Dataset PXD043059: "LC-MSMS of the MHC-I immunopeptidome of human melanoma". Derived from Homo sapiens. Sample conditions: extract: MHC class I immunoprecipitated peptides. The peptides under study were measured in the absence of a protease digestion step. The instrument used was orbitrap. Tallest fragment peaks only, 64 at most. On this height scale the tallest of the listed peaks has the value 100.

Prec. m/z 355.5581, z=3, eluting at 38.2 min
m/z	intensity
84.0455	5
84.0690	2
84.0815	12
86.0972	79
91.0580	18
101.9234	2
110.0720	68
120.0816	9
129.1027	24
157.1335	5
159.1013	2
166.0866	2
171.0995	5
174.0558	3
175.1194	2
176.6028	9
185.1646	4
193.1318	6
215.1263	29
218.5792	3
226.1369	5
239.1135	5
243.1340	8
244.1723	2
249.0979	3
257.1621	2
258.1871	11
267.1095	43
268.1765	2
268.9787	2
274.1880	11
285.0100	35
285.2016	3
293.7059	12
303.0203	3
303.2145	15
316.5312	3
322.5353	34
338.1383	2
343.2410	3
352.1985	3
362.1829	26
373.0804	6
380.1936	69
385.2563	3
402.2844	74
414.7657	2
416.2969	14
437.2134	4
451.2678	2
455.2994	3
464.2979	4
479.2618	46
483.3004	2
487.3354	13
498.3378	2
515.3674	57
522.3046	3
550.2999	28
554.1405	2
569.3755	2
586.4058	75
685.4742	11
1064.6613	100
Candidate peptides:
- HEIVALKRV: 99%
Modified residues: none
Molecular formula: C48H85N15O12
Calculated monoisotopic mass: 1063.6502 Da
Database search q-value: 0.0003
Protein's organism: Homo sapiens
Precursor neutral mass: 1063.652 Da
Labelled peaks: immonium E-H2O = 84.0455, immonium K-NH3 = 84.0815, immonium L/I = 86.0972, immonium H = 110.0720, y3-NH3++ = 193.1318, a2 = 239.1135, internal-EI = 243.1340, b2-H2O = 249.0979, y2-NH3 = 257.1621, y4++ = 258.1871, b2 = 267.1095, y2 = 274.1880, internal-KR = 285.2016, y5++ = 293.7059, y6++ = 343.2410, a3 = 352.1985, b3-H2O = 362.1829, b3 = 380.1936, y3-NH3 = 385.2563, y3 = 402.2844, a4 = 451.2678, y8-H2O++ = 455.2994, b4 = 479.2618, y4-NH3 = 498.3378, y4 = 515.3674, a5 = 522.3046, b5 = 550.2999, y5-NH3 = 569.3755, y5 = 586.4058, y6 = 685.4742, parent = 1064.6613